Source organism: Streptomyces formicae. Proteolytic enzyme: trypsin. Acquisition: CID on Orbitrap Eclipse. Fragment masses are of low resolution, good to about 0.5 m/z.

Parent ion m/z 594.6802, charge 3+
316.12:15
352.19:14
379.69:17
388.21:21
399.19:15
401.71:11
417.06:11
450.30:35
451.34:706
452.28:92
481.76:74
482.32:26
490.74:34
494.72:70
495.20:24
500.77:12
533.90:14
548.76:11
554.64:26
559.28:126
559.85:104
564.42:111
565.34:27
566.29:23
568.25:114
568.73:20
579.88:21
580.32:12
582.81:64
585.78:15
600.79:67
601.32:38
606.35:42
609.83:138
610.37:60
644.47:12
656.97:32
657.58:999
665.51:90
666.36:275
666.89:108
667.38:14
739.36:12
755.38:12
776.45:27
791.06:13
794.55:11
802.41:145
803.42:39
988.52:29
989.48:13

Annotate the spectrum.
451.34 -> y1 | 452.28 -> y1 13C | 481.76 -> y5-H2O^2 | 490.74 -> y5^2 | 494.72 -> b6^2 | 559.28 -> b7^2 | 564.42 -> y2 | 565.34 -> y2 13C | 579.88 -> y7-H2O^2 | 600.79 -> b8-H2O^2 | 606.35 -> b3 | 609.83 -> b8^2 | 657.58 -> b9-H2O^2 | 665.51 -> y3 | 666.36 -> b9^2 | 776.45 -> y4-H2O | 802.41 -> b5 | 803.42 -> b5 13C | 988.52 -> b6 | 989.48 -> b6 13C

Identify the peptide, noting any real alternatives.
[TMTpro]-TEAPVWETLK[TMTpro] (99%)

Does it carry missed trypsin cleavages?
No, none.

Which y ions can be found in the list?
y1, y2, y3 and y5.